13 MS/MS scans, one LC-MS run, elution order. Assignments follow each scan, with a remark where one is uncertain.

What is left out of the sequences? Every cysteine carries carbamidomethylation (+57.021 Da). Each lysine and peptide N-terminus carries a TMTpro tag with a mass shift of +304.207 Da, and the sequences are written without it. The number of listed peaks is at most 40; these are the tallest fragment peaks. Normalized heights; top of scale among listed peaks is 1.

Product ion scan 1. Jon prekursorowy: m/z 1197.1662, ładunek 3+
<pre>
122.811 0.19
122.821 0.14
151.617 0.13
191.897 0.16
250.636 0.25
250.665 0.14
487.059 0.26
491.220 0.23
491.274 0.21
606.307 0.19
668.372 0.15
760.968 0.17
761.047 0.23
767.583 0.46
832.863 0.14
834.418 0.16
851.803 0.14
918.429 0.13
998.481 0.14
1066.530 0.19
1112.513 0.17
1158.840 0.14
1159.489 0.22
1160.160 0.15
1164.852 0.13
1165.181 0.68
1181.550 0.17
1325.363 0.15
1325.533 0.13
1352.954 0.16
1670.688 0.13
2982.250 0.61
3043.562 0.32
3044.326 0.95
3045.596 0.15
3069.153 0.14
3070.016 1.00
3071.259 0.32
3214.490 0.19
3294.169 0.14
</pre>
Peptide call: DADVEY[Phospho]NSESSSSGLGHSSDDSSSHGCK
Chance of being right: 35%
Next best: DADVEYNS[Phospho]ESSSSGLGHSSDDSSSHGCK - 20%; DADVEYNSES[Phospho]SSSGLGHSSDDSSSHGCK - 5%; DADVEYNSESS[Phospho]SSGLGHSSDDSSSHGCK - 5%
Observed mass: 3588.477 Da
Marked peaks (first sequence): b2+ = 491.274, b3+ = 606.307, y3+ = 668.372, y13++ = 832.863, b5+ = 834.418, y7+ = 1066.530, y8+ = 1181.550

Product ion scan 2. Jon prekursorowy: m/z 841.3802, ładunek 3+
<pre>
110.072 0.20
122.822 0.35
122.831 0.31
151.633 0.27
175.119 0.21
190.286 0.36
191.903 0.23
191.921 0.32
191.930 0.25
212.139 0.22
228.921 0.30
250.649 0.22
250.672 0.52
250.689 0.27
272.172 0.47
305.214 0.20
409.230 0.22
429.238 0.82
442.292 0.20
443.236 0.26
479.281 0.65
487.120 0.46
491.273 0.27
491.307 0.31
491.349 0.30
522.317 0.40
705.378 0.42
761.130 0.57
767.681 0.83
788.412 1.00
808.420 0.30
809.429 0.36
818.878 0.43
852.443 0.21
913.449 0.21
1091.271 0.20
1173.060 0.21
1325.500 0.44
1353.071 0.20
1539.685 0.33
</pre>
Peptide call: SSPET[Phospho]PPQDSTCVDDIHPR
Chance of being right: 90%
Next best: none close
Modified residues: phosphorylation on T5
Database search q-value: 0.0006
Observed mass: 2521.119 Da
Marked peaks: immonium H = 110.072, y1+ = 175.119, y2+ = 272.172, tag ion = 305.214, y3+ = 409.230, b2+ = 479.281, y4+ = 522.317, b4+ = 705.378, b5-H3PO4+ = 788.412, y14++ = 818.878, y13+ = 1539.685

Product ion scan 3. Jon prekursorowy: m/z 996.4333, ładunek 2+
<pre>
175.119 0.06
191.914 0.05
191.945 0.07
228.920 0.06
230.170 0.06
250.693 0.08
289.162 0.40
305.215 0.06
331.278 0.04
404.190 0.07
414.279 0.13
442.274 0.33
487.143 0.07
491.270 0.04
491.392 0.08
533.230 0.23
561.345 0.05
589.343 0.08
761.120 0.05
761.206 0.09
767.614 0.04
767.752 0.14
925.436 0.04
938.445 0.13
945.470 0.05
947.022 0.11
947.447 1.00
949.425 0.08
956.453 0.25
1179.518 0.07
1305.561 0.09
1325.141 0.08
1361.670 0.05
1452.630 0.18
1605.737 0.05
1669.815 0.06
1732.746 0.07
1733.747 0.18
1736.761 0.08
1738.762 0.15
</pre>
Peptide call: HFGS[Phospho]TESITDEDGGR
Chance of being right: 95%
Next best: none close
Modified residues: phosphorylation on S4
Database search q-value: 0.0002
Source protein: Microtubule-associated serine/threonine-protein kinase 1 (Mast1, Q9R1L5)
Residues: 136-150
Protein's organism: Mus musculus
Observed mass: 1990.852 Da
Marked peaks: y1+ = 175.119, y3+ = 289.162, tag ion = 305.215, y4+ = 404.190, a1+ = 414.279, b1+ = 442.274, y5+ = 533.230, a2+ = 561.345, b2+ = 589.343, b6-H3PO4+ = 945.470, prec-H3PO4++ = 947.447, y9+ = 949.425, y11+ = 1179.518, y13-H3PO4+ = 1305.561, b10-H3PO4+ = 1361.670, y14-H3PO4+ = 1452.630, b12-H3PO4+ = 1605.737

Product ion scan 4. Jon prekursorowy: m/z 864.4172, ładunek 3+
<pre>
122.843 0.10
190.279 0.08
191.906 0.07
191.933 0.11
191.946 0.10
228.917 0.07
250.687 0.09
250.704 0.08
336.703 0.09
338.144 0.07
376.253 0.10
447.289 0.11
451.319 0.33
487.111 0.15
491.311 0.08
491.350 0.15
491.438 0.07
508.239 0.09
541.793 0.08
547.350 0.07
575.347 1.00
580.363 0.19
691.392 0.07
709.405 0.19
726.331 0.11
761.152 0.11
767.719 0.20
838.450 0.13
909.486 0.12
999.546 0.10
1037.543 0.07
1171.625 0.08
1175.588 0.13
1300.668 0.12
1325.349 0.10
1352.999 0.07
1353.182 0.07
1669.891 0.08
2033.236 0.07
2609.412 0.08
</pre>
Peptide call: AAQPPTETAESS[Phospho]QAEEEK
Chance of being right: 65%
Next best: AAQPPTETAES[Phospho]SQAEEEK - 30%
Source protein: Neuromodulin (Gap43, P06837)
Residues: 182-199
Protein's organism: Mus musculus
Observed mass: 2590.230 Da
Marked peaks (first sequence): b1+ = 376.253, b2+ = 447.289, y1+ = 451.319, a3+ = 547.350, b3+ = 575.347, y2+ = 580.363, y3-H2O+ = 691.392, y3+ = 709.405, y4+ = 838.450, y5+ = 909.486, b7+ = 999.546, y6+ = 1037.543, b9+ = 1171.625, b10+ = 1300.668

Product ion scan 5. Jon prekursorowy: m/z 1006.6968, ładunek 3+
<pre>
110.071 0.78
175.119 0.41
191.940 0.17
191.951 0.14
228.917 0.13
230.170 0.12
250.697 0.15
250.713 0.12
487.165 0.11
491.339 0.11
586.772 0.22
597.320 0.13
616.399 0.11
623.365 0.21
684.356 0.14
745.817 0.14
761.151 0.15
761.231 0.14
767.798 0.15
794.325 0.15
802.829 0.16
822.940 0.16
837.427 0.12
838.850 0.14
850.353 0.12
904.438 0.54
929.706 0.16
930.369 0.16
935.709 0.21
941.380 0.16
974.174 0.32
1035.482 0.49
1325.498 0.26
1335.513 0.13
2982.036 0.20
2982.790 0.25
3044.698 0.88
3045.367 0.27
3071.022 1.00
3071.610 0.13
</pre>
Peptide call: YESYGMHSDDDANS[Phospho]DAS[Phospho]SACSER
Chance of being right: 20%
Next best: YESYGMHSDDDANS[Phospho]DASS[Phospho]ACSER - 15%; YESYGMHSDDDANSDAS[Phospho]S[Phospho]ACSER - 15%; YESYGMHSDDDANS[Phospho]DASSACS[Phospho]ER - 15%
Observed mass: 3017.069 Da
Marked peaks (first sequence): immonium H = 110.071, y1+ = 175.119, b7++ = 586.772, b2+ = 597.320, b3+ = 684.356, b11++ = 802.829, b5+ = 904.438, b6+ = 1035.482

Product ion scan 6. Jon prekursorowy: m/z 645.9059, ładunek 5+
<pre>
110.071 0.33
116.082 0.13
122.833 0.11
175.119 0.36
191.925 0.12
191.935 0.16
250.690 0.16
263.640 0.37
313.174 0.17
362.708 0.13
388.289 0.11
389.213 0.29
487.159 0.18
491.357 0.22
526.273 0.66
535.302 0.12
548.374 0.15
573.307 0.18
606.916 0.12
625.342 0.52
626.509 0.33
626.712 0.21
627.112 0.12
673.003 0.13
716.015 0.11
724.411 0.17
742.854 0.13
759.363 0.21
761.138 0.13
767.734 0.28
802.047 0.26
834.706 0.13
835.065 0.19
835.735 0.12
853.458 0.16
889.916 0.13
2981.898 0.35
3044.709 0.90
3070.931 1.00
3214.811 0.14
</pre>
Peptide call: T[Phospho]QELRSAKDS[Phospho]DDEEEVVHVDR
Chance of being right: 55%
Next best: T[Phospho]QELRS[Phospho]AKDSDDEEEVVHVDR - 25%; TQELRS[Phospho]AKDS[Phospho]DDEEEVVHVDR - 5%
Source protein: Syntaxin-1B (Stx1b, P61264)
Residues: 5-25
Protein's organism: Mus musculus
Observed mass: 3224.493 Da
Marked peaks (first sequence): immonium H = 110.071, y1+ = 175.119, y4++ = 263.640, y5++ = 313.174, y6++ = 362.708, y3+ = 389.213, y4+ = 526.273, b9+++ = 573.307, y5+ = 625.342, y6+ = 724.411, b15+++ = 834.706, y7+ = 853.458

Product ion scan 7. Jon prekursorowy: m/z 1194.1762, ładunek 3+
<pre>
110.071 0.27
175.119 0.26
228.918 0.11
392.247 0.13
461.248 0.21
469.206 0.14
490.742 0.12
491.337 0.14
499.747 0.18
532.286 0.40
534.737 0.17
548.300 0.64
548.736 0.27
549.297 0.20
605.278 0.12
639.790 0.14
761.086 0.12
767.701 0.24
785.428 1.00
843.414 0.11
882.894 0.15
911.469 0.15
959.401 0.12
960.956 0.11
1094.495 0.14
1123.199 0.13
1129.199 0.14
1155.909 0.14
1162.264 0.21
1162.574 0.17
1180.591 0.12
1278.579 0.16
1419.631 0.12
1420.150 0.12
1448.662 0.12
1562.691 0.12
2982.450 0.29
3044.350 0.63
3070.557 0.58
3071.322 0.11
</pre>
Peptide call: SSS[Phospho]PSEHLSPQQDGVDTSCSTGS[Phospho]PGVATANR
Chance of being right: 65%
Next best: SS[Phospho]SPSEHLSPQQDGVDTSCSTGS[Phospho]PGVATANR - 10%
Observed mass: 3579.507 Da
Marked peaks (first sequence): immonium H = 110.071, y1+ = 175.119, b1+ = 392.247, y4+ = 461.248, PQQD internal = 469.206, b7-H3PO4++ = 499.747, y5+ = 532.286, b3-H3PO4+ = 548.300, b7++ = 548.736, b8++ = 605.278, b9-H2O++ = 639.790, y8+ = 785.428, b13++ = 882.894, y10-H3PO4+ = 911.469, b6+ = 959.401, b9-H2O+ = 1278.579, y16-H3PO4+ = 1562.691

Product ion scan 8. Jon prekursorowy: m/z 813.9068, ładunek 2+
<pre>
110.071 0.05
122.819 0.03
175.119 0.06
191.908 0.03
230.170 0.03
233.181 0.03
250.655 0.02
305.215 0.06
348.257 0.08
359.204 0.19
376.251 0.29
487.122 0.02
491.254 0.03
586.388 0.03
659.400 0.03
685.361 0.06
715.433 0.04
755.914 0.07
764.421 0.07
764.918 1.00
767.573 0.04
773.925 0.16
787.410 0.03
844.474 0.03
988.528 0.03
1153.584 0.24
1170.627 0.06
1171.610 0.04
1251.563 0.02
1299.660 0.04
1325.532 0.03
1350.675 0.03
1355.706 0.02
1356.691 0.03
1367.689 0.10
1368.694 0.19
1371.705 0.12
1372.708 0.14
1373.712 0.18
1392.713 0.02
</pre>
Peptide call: APLEEGSLS[Phospho]PSR
Chance of being right: 98%
Next best: none close
Modified residues: phosphorylation on S9
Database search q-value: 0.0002
Source protein: Raftlin-2 (Rftn2, Q8CHX7)
Residues: 444-455
Protein's organism: Mus musculus
Observed mass: 1625.799 Da
Marked peaks: y1+ = 175.119, tag ion = 305.215, a1+ = 348.257, y3+ = 359.204, b1+ = 376.251, b3+ = 586.388, y7-H3PO4+ = 685.361, b4+ = 715.433, prec-H3PO4++ = 764.918, b5+ = 844.474, b7+ = 988.528, y11-H3PO4+ = 1153.584, b9-H3PO4+ = 1170.627, y11+ = 1251.563

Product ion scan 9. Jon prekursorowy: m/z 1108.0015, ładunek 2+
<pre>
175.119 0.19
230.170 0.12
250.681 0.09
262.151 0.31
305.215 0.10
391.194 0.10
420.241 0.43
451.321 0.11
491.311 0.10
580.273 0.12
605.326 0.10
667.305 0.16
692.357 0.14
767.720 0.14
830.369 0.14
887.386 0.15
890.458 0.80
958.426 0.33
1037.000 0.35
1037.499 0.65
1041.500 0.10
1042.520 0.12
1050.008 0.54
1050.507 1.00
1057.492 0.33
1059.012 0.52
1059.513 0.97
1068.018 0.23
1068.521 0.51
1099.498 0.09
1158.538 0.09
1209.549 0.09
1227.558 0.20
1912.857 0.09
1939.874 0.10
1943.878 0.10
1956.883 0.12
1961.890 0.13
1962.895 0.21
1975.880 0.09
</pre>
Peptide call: DCSYGAVTS[Phospho]PTSTLESR
Chance of being right: 98%
Next best: none close
Modified residues: phosphorylation on S9
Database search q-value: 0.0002
Source protein: Protein TANC2 (Tanc2, A2A690)
Residues: 161-177
Protein's organism: Mus musculus
Observed mass: 2213.988 Da
Marked peaks: y1+ = 175.119, y2+ = 262.151, tag ion = 305.215, y3+ = 391.194, b1+ = 420.241, b2+ = 580.273, y5+ = 605.326, b3+ = 667.305, y6+ = 692.357, b4+ = 830.369, b5+ = 887.386, y8+ = 890.458, b6+ = 958.426, b7+ = 1057.492, prec-H3PO4++ = 1059.012, prec-H3PO4++ 13C = 1059.513, b8+ = 1158.538, b9-H3PO4+ = 1227.558

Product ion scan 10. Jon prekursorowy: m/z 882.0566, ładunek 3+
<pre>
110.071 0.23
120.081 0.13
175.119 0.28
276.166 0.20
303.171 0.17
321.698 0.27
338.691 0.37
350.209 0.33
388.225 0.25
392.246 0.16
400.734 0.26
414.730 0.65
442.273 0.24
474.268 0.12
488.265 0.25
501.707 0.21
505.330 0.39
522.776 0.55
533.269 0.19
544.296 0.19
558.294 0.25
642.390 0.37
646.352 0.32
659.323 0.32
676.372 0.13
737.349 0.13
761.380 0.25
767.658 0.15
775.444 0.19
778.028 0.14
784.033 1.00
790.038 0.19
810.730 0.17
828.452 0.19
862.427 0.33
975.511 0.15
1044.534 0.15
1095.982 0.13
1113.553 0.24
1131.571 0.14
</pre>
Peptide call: SLHGEFS[Phospho]ASDS[Phospho]SLTDIQETR
Chance of being right: 55%
Next best: SLHGEFS[Phospho]ASDSS[Phospho]LTDIQETR - 30%; SLHGEFSAS[Phospho]DSS[Phospho]LTDIQETR - 5%
Source protein: Signal-induced proliferation-associated 1-like protein 1 (Sipa1l1, Q8C0T5)
Residues: 1618-1637
Protein's organism: Mus musculus
Observed mass: 2643.148 Da
Marked peaks (first sequence): immonium H = 110.071, immonium F = 120.081, y1+ = 175.119, y2+ = 276.166, b3++ = 321.698, b4++ = 350.209, b1+ = 392.246, b5++ = 414.730, b6++ = 488.265, b2+ = 505.330, b7-H3PO4++ = 522.776, y4+ = 533.269, b8-H3PO4++ = 558.294, b3+ = 642.390, y5+ = 646.352, b10-H3PO4++ = 659.323, y6+ = 761.380, b5+ = 828.452, y7+ = 862.427, b7-H3PO4+ = 1044.534, y10-H3PO4+ = 1131.571

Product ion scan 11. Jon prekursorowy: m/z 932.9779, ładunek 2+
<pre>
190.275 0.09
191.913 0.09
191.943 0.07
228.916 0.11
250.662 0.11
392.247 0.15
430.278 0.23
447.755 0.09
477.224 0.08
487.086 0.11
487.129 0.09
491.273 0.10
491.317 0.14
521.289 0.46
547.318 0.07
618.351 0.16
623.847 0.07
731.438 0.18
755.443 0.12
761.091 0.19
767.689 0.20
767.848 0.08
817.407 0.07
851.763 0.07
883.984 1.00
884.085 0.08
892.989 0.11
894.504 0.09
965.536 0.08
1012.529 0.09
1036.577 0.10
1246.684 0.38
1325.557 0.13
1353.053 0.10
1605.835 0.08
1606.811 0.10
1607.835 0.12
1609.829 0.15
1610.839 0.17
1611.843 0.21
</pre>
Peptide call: SEPPVS[Phospho]EPLDVVGR
Chance of being right: 90%
Next best: none close
Modified residues: phosphorylation on S6
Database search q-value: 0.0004
Source protein: Phosphofurin acidic cluster sorting protein 1 (Pacs1, Q8K212)
Residues: 694-707
Protein's organism: Mus musculus
Observed mass: 1863.941 Da
Marked peaks: b1+ = 392.247, y4+ = 430.278, b2+ = 521.289, y12-H3PO4++ = 623.847, y7+ = 755.443, prec-H3PO4++ = 883.984, b7-H3PO4+ = 1012.529, y12-H3PO4+ = 1246.684

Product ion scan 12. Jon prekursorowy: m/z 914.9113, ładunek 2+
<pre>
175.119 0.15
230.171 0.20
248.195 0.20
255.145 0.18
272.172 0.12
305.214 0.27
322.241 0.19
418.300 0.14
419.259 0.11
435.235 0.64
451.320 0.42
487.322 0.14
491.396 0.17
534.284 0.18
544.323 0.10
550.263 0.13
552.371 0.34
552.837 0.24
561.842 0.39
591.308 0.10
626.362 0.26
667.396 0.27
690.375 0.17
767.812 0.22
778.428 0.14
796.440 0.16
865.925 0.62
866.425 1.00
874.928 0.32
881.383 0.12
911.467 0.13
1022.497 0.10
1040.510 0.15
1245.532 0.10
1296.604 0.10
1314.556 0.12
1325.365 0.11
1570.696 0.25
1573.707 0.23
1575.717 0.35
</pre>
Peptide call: LS[Phospho]YAEMAEDYPR
Chance of being right: 98%
Next best: none close
Modified residues: phosphorylation on S2
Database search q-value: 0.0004
Observed mass: 1827.808 Da
Marked peaks: y1+ = 175.119, y2-NH3+ = 255.145, y2+ = 272.172, tag ion = 305.214, b1+ = 418.300, y3+ = 435.235, b2-H3PO4+ = 487.322, y4+ = 550.263, prec-H3PO4++ = 865.925, prec-H3PO4++ 13C = 866.425, y7+ = 881.383, b9-H3PO4+ = 1296.604

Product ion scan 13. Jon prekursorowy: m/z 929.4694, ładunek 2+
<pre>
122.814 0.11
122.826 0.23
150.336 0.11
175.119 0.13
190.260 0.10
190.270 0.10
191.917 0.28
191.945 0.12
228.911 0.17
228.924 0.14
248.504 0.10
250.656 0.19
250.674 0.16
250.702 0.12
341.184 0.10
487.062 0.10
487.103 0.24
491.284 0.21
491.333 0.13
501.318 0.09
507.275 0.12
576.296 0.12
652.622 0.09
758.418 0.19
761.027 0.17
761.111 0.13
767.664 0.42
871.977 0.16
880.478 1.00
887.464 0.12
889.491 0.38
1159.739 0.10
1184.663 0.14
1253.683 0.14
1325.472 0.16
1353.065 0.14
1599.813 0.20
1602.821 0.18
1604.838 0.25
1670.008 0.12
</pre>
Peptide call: SDS[Phospho]ALLEGAELVNR
Chance of being right: 90%
Next best: none close
Modified residues: phosphorylation on S3
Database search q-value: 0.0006
Source protein: Huntingtin (Htt, P42859)
Residues: 2091-2104
Protein's organism: Mus musculus
Observed mass: 1856.924 Da
Marked peaks: y1+ = 175.119, y4+ = 501.318, b2+ = 507.275, b3-H3PO4+ = 576.296, y7+ = 758.418, prec-H3PO4++ = 880.478, y8+ = 887.464, y11+ = 1184.663, y12-H3PO4+ = 1253.683

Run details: This sample is of Mus musculus origin. The sample: material: whole brain; time: postnatal day 21; extract: phosphopeptide immunoaffinity enrichment. Cleaved with trypsin. Acquired on Orbitrap Fusion with HCD.